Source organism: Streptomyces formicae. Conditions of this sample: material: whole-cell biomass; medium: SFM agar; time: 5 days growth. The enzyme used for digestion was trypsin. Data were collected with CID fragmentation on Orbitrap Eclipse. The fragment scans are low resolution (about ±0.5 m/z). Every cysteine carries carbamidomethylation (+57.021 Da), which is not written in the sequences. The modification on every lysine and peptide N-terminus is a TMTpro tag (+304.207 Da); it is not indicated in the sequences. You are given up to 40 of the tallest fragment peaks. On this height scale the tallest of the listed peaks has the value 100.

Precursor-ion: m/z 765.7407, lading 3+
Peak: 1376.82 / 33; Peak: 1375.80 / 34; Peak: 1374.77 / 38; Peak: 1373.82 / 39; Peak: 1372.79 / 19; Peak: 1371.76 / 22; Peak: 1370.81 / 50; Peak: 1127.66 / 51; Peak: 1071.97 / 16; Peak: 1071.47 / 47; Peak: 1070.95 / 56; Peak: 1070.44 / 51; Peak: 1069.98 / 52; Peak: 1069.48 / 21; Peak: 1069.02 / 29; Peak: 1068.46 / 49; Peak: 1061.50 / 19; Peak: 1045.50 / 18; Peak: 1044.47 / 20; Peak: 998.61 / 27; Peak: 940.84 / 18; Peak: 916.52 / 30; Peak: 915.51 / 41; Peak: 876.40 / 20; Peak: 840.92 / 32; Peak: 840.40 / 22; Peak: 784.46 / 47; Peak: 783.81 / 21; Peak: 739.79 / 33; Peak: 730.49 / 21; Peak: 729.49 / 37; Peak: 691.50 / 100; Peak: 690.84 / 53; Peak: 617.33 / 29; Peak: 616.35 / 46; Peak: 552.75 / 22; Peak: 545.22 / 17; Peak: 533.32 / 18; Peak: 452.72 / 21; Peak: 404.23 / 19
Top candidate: RGQEEVTFEWLAEQLR (confident)
Modifications: only the fixed ones
Calculated monoisotopic mass: 2294.1980 Da
Mass error: +1.0 ppm
Matched intensity: 31%
Backbone bonds with an ion: 9 of 15
Source protein: Uncharacterized protein (KY5_5412c, A0A291QF52)
Position in protein: 15-30
Species: Streptomyces formicae
Precursor neutral mass: 2294.200 Da
Ion assignments: y4 (545.22), y5 +A (616.35), y6 +L (729.49), y7 +W (915.51), y8 +E (1044.47), b5^2 (452.72), b7^2 +VT (552.75), b9^2 +FE (690.84), b10^2 +W (783.81), b11^2 +L (840.92), b13^2 +AE (940.84), b15^2 +QL (1061.50), b12^2 or a5 (876.40), y6 isotope (730.49), y7 isotope (916.52)